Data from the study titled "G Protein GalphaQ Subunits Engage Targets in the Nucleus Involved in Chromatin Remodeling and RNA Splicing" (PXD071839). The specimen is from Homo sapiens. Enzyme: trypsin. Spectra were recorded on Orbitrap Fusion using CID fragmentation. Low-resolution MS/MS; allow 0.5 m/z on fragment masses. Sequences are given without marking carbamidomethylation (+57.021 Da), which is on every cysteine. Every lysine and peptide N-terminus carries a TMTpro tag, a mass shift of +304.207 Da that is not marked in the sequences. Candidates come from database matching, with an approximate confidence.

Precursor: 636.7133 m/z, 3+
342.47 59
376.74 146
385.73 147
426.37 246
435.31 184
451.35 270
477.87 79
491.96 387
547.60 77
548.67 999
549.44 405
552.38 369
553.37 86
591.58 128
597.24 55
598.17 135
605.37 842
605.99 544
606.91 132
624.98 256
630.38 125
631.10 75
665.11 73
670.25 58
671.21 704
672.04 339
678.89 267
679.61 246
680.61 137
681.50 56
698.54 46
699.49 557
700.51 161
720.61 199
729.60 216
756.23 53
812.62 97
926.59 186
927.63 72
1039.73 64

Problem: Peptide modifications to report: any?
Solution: Nope.

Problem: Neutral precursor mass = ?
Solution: Computed: 1907.118 Da. Method: (m/z − 1.00728) × 3.

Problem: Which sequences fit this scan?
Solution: GSPHSVINIFTK
Estimated probability: 0.99

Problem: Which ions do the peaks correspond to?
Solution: b_4++ at 342.47, b_5++ at 385.73, b_6-H2O++ at 426.37, b_6++ at 435.31, y_1 at 451.35, b_7++ at 491.96, b_8++ at 548.67, y_2 at 552.38, y_2 M+1 at 553.37, b_9++ at 605.37, b_10++ at 678.89, y_3 at 699.49, y_3 M+1 at 700.51, b_11-H2O++ at 720.61, b_11++ at 729.60, y_4 at 812.62, y_5 at 926.59, y_5 M+1 at 927.63, y_6 at 1039.73

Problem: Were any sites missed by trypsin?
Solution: Missed cleavages: none.

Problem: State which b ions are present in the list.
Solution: b4, b5, b6, b7, b8, b9, b10 and b11.

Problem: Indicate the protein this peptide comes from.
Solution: Centrosome-associated protein 350 (CEP350, Q5VT06), residues 1060 to 1071.